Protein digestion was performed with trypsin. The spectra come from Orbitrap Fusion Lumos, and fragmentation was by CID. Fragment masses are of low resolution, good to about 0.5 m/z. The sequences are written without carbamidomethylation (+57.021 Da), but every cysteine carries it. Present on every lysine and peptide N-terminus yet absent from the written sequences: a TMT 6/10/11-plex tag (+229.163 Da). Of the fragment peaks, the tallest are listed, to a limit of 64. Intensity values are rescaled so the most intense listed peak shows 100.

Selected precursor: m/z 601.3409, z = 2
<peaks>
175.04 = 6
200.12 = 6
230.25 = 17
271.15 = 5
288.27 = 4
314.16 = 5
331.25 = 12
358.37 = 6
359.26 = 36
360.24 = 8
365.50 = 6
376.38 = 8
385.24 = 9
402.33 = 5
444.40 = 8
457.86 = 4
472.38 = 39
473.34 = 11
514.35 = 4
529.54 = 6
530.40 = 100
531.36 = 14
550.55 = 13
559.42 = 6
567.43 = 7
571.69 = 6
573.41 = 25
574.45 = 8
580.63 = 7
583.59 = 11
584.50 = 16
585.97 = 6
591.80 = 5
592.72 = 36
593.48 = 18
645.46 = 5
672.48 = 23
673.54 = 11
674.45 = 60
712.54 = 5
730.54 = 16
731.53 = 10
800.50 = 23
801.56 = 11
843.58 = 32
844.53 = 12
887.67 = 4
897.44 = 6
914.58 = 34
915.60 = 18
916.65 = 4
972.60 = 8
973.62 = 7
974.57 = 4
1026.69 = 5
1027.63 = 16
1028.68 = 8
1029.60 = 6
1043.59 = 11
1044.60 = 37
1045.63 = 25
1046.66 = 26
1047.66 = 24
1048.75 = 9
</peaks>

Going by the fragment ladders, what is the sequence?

The precursor, m/z 601.3409 with charge state 2+, has neutral mass 1200.667 Da.

The y series is read from the C-terminus and starts from water plus a proton (19.018):
y2 288.27: +269.25 = a gap that may be L/I + R (this step gives no order)
y3 402.33: +114.06 = N
y4 530.40: +128.07 = Q
y6 730.54: +200.14 = a gap that may be A + E, or L/I + S, or T + V (this step gives no order)
y7 843.58: +113.04 = L/I
Gap from the last y ion to MH+: 358.09 = E with the terminal +229.16

b ladder (N-terminus first), start = proton (1.007):
b1 359.26: +358.25 = E with the terminal +229.16
b2 472.38: +113.12 = L/I
b4 672.48: +200.10 = a gap that may be A + E, or L/I + S, or T + V (this step gives no order)
b5 800.50: +128.02 = Q
b6 914.58: +114.08 = N
b7 1027.63: +113.05 = L/I
MH+ - H2O - last b ion: 156.03 = R

Reading, N- to C-terminus: EL{200.10}QNLR (unresolved stretches are given as masses). L = Leu or Ile.

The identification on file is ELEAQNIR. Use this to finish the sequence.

200.10: EA, 200.080 by calculation
Peptide mass: 1200.667 Da (calculated).

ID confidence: secure, 99%
Matched peaks:
288.27 y2
402.33 y3
530.40 y4
730.54 y6
843.58 y7
359.26 b1
472.38 b2
672.48 b4
800.50 b5
914.58 b6
1027.63 b7
385.24 y3-17
712.54 y6-18
897.44 b6-17
331.25 a1
444.40 a2
573.41 a3
584.50 y5-17 or b3-17
592.72 precursor-18(2+)
360.24 b1+i
473.34 b2+i
531.36 y4+i
673.54 b4+i
731.53 y6+i
801.56 b5+i
844.53 y7+i
915.60 b6+i
1028.68 b7+i